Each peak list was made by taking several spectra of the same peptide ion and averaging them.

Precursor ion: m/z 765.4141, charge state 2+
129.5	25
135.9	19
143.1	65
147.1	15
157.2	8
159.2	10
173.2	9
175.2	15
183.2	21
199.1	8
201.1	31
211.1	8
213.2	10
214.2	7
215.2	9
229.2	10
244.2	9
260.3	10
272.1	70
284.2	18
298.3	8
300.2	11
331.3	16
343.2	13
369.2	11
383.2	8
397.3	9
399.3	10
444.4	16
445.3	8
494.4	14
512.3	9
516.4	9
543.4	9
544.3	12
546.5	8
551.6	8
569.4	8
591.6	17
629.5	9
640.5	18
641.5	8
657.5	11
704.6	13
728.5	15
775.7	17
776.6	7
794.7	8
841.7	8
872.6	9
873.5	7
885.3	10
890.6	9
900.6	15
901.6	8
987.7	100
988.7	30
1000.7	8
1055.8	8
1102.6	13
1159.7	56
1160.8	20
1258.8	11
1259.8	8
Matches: {"AAEVGDPDALFLALK": 0.99}
PTMs: none
Explained intensity: 57%
Backbone bonds with an ion: 13 of 14
Order taken from the database: none
Assigned peaks: 147.1 (y1+), 260.3 (y2+), 331.3 (y3+), 444.4 (y4+), 591.6 (y5+), 704.6 (y6+), 775.7 (y7+), 890.6 (y8+), 987.7 (y9+), 494.4 (y9++), 1102.6 (y10+), 1159.7 (y11+), 1258.8 (y12+), 143.1 (b2+), 272.1 (b3+), 543.4 (b6+), 640.5 (b7+), 872.6 (y8-H2O+), 244.2 (a3+), 343.2 (a4+), 641.5 (b7+ iso1), 776.6 (y7+ iso1), 988.7 (y9+ iso1), 1160.8 (y11+ iso1), 1259.8 (y12+ iso1)

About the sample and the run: The sample material stems from Zea mays. Fragmentation method: HCD. The fragment scans are low resolution (about ±0.5 m/z).